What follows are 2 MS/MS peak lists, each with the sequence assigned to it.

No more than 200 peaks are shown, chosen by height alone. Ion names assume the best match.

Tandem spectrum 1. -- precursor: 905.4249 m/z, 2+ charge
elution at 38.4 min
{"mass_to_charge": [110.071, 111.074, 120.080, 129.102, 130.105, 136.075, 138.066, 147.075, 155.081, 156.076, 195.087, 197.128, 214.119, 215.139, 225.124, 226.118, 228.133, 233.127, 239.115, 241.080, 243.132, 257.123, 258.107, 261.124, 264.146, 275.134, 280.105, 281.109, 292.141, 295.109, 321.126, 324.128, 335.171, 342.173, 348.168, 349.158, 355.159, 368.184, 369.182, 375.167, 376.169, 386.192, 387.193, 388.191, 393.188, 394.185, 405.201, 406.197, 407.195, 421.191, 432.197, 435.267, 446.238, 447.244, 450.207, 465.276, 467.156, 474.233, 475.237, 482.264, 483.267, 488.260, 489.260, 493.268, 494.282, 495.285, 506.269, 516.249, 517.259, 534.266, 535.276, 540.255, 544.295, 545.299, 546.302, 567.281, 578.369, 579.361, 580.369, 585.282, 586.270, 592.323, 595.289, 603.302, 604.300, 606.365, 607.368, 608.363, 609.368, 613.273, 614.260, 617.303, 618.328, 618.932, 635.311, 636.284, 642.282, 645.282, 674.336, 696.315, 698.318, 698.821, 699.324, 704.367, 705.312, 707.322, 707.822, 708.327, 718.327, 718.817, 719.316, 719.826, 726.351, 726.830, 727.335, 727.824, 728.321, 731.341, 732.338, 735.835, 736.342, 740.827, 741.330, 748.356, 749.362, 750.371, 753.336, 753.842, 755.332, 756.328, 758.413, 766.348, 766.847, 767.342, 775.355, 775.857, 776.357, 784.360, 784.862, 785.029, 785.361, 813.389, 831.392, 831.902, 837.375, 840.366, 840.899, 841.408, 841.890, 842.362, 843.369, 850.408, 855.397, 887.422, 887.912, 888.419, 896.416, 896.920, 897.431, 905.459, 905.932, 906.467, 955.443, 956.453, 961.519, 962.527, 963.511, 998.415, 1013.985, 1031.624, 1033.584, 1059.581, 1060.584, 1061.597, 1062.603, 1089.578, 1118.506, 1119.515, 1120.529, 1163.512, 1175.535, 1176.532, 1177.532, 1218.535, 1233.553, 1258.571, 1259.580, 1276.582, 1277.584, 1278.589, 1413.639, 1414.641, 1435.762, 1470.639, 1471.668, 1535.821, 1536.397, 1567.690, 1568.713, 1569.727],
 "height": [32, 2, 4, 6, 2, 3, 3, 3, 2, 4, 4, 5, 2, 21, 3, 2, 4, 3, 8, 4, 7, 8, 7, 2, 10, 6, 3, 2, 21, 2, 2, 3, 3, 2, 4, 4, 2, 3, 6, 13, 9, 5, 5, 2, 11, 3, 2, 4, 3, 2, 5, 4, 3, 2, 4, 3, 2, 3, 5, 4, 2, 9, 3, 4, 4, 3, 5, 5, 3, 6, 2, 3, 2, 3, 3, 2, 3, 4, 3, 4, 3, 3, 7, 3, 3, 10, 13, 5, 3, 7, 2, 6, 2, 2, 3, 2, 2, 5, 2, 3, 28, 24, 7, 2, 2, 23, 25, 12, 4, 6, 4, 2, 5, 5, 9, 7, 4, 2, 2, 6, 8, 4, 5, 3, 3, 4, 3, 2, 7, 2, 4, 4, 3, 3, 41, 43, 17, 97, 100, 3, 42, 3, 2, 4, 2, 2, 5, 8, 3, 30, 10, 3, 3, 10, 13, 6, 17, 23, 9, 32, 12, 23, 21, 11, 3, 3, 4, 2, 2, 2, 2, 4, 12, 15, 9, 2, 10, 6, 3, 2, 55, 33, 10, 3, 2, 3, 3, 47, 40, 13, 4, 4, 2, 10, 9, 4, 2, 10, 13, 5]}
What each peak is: [(435.267, "y3"), (595.289, "y4"), (755.332, "y5"), (842.362, "y6"), (955.443, "y7"), (1118.506, "y8"), (1175.535, "y9"), (1276.582, "y10"), (1413.639, "y11"), (707.322, "y11(2+)"), (1470.639, "y12"), (735.835, "y12(2+)"), (1567.690, "y13"), (784.360, "y13(2+)"), (840.899, "y14(2+)"), (243.132, "b2"), (534.266, "b5"), (635.311, "b6"), (855.397, "b8"), (766.348, "b13(2+)"), (1258.571, "y10-H2O"), (698.318, "y11-H2O(2+)"), (726.830, "y12-H2O(2+)"), (775.355, "y13-H2O(2+)"), (775.857, "y13-NH3(2+)"), (831.902, "y14-H2O(2+)"), (225.124, "b2-H2O"), (516.249, "b5-H2O"), (617.303, "b6-H2O"), (674.336, "b7-H2O"), (837.375, "b8-H2O"), (215.139, "a2"), (506.269, "a5"), (896.416, "parent-H2O(2+)"), (896.920, "parent-NH3(2+)"), (155.081, "internal-PG"), (195.087, "internal-GH"), (239.115, "internal-HT"), (292.141, "internal-PGH"), (393.188, "internal-PGHT"), (450.207, "internal-PGHTG"), (613.273, "internal-PGHTGY"), (110.071, "imm. H"), (120.080, "imm. F"), (136.075, "imm. Y"), (111.074, "imm. H isotope"), (698.821, "y11-H2O(2+) isotope"), (699.324, "y11-H2O(2+) 2nd isotope"), (707.822, "y11(2+) isotope"), (708.327, "y11(2+) 2nd isotope"), (736.342, "y12(2+) isotope"), (766.847, "b13(2+) isotope"), (767.342, "b13(2+) 2nd isotope"), (776.357, "y13-NH3(2+) isotope"), (784.862, "y13(2+) isotope"), (785.361, "y13(2+) 2nd isotope"), (841.408, "y14(2+) isotope"), (843.369, "y6 isotope"), (956.453, "y7 isotope"), (1119.515, "y8 isotope"), (1176.532, "y9 isotope"), (1177.532, "y9 2nd isotope"), (1259.580, "y10-H2O isotope"), (1277.584, "y10 isotope"), (1278.589, "y10 2nd isotope"), (1414.641, "y11 isotope")]
Ranking: {"ELPGHTGYLSC[+57.0215]C[+57.0215]RFL": "very strong"}
Precursor error: +0.8 ppm | Residues whose order the peaks leave open: F14-L15

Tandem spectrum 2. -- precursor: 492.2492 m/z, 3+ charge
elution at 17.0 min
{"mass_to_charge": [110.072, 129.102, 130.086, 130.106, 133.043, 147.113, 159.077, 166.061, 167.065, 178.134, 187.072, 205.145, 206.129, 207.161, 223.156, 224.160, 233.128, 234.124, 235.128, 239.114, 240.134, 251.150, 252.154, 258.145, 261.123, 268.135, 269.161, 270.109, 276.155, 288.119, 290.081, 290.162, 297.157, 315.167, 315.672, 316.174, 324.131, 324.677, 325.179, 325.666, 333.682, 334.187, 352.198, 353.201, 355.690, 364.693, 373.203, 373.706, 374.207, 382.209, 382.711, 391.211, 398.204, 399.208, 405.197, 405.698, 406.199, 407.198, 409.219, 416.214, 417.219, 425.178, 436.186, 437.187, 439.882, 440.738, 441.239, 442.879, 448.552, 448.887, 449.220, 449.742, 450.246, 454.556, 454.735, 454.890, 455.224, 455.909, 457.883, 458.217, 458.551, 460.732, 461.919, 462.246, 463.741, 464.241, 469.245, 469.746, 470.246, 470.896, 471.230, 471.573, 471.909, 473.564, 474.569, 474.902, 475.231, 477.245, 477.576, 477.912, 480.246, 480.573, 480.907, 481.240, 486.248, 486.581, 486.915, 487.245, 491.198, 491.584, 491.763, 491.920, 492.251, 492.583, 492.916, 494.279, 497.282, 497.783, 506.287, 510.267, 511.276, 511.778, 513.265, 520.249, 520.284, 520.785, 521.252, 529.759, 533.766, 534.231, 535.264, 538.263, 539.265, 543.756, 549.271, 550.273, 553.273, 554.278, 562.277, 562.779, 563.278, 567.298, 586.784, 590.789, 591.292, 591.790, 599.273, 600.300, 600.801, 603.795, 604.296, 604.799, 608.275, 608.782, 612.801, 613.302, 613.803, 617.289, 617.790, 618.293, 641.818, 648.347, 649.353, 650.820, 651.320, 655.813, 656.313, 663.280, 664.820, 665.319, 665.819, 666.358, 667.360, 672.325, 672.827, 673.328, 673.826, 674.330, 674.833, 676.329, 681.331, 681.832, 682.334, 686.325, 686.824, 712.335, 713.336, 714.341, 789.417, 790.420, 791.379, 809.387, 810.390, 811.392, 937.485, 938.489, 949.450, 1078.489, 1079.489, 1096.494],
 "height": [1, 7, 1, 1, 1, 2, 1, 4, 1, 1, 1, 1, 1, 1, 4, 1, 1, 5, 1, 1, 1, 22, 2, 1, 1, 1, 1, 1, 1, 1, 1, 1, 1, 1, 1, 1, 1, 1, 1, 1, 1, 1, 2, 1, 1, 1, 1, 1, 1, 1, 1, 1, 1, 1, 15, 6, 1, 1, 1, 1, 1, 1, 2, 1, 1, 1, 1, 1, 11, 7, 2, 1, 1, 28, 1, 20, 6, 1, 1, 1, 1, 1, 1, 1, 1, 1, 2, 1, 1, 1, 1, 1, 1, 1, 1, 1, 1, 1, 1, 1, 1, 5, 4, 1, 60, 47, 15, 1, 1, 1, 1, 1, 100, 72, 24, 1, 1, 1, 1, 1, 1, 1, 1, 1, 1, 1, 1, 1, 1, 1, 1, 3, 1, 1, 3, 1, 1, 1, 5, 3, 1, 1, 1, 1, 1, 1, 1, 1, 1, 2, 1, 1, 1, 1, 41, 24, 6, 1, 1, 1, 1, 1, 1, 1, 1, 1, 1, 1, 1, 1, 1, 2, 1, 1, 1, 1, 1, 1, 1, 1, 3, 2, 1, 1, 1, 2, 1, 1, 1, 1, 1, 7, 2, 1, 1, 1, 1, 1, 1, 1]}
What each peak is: [(147.113, "y1"), (276.155, "y2"), (436.186, "y3"), (549.271, "y4"), (712.335, "y5"), (809.387, "y6"), (405.197, "y6(2+)"), (937.485, "y7"), (469.245, "y7(2+)"), (533.766, "y8(2+)"), (562.277, "y9(2+)"), (612.801, "y10(2+)"), (681.331, "y11(2+)"), (454.556, "y11(3+)"), (251.150, "b2"), (352.198, "b3"), (409.219, "b4"), (538.263, "b5"), (666.358, "b6"), (333.682, "b6(2+)"), (382.209, "b7(2+)"), (463.741, "b8(2+)"), (520.284, "b9(2+)"), (600.300, "b10(2+)"), (664.820, "b11(2+)"), (129.102, "y1-H2O"), (130.086, "y1-NH3"), (258.145, "y2-H2O"), (791.379, "y6-H2O"), (460.732, "y7-NH3(2+)"), (553.273, "y9-H2O(2+)"), (603.795, "y10-H2O(2+)"), (672.325, "y11-H2O(2+)"), (334.187, "b3-H2O"), (391.211, "b4-H2O"), (520.249, "b5-H2O"), (648.347, "b6-H2O"), (324.677, "b6-H2O(2+)"), (373.203, "b7-H2O(2+)"), (454.735, "b8-H2O(2+)"), (655.813, "b11-H2O(2+)"), (223.156, "a2"), (510.267, "a5"), (486.248, "parent-H2O(3+)"), (492.251, "parent(3+)"), (159.077, "internal-TG"), (187.072, "internal-GE"), (233.128, "internal-PY-CO"), (239.114, "internal-HT"), (261.123, "internal-PY"), (270.109, "internal-TGE-H2O"), (288.119, "internal-TGE"), (290.081, "internal-C[+57.0215]E"), (297.157, "internal-GEK-H2O"), (315.167, "internal-GEK"), (374.207, "internal-PYI"), (416.214, "internal-TGEK"), (425.178, "internal-HTGE"), (437.187, "internal-YIC[+57.0215]"), (663.280, "internal-PYIC[+57.0215]E"), (110.072, "imm. H"), (133.043, "imm. C(cam)"), (130.106, "y1-H2O isotope"), (224.160, "a2 isotope"), (252.154, "b2 isotope"), (325.179, "b6-H2O(2+) isotope"), (353.201, "b3 isotope"), (373.706, "b7-H2O(2+) isotope"), (382.711, "b7(2+) isotope"), (405.698, "y6(2+) isotope"), (406.199, "y6(2+) 2nd isotope"), (417.219, "internal-TGEK isotope"), (454.890, "y11(3+) isotope"), (455.224, "y11(3+) 2nd isotope"), (464.241, "b8(2+) isotope"), (469.746, "y7(2+) isotope"), (470.246, "y7(2+) 2nd isotope"), (486.581, "parent-H2O(3+) isotope"), (486.915, "parent-H2O(3+) 2nd isotope"), (487.245, "parent-H2O(3+) 3rd isotope"), (492.583, "parent(3+) isotope"), (492.916, "parent(3+) 2nd isotope"), (520.785, "b9(2+) isotope"), (521.252, "b5-H2O isotope"), (539.265, "b5 isotope"), (550.273, "y4 isotope"), (562.779, "y9(2+) isotope"), (563.278, "y9(2+) 2nd isotope"), (600.801, "b10(2+) isotope"), (604.296, "y10-H2O(2+) isotope"), (604.799, "y10-H2O(2+) 2nd isotope"), (613.302, "y10(2+) isotope"), (613.803, "y10(2+) 2nd isotope"), (649.353, "b6-H2O isotope"), (656.313, "b11-H2O(2+) isotope"), (665.319, "b11(2+) isotope"), (665.819, "b11(2+) 2nd isotope"), (667.360, "b6 isotope"), (672.827, "y11-H2O(2+) isotope"), (673.328, "y11-H2O(2+) 2nd isotope"), (673.826, "y11-H2O(2+) 3rd isotope"), (681.832, "y11(2+) isotope"), (682.334, "y11(2+) 2nd isotope"), (713.336, "y5 isotope"), (714.341, "y5 2nd isotope"), (810.390, "y6 isotope"), (811.392, "y6 2nd isotope"), (938.489, "y7 isotope")]
Ranking: {"LHTGEKPYIC[+57.0215]EK": "very strong"}
Precursor error: -1.9 ppm | Residues whose order the peaks leave open: none

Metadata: For these spectra the fragmentation method was HCD. Material: synthetic peptides.